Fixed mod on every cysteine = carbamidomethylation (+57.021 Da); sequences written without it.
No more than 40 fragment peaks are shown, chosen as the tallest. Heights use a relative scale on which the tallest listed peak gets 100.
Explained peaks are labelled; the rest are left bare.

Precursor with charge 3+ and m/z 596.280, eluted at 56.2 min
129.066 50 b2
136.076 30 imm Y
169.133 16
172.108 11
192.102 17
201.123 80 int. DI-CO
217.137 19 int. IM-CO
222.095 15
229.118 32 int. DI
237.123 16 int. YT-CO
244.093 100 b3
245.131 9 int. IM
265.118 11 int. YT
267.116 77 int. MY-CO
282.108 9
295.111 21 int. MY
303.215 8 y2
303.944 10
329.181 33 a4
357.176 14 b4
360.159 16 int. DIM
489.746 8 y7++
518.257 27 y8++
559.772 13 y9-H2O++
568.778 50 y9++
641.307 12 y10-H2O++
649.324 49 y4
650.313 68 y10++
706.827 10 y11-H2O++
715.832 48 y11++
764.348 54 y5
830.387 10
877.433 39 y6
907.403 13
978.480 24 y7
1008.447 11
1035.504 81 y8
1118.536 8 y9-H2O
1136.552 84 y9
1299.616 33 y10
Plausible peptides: {"GADIMYTGTLDCWRK": "99%"}
Chemical formula: C77H119N21O24S2; Bonds covered: 11 of 14; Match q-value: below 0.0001; Protein: ADP/ATP translocase 1 (Slc25a4, P48962); Order not fixed by the main ion series: G1-A2, C12-W13, R14-K15

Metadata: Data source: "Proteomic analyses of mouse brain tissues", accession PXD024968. The sample under study is from Mus musculus. Peptides were produced with trypsin as the protease. Instrument: Q Exactive HF; fragmentation: HCD.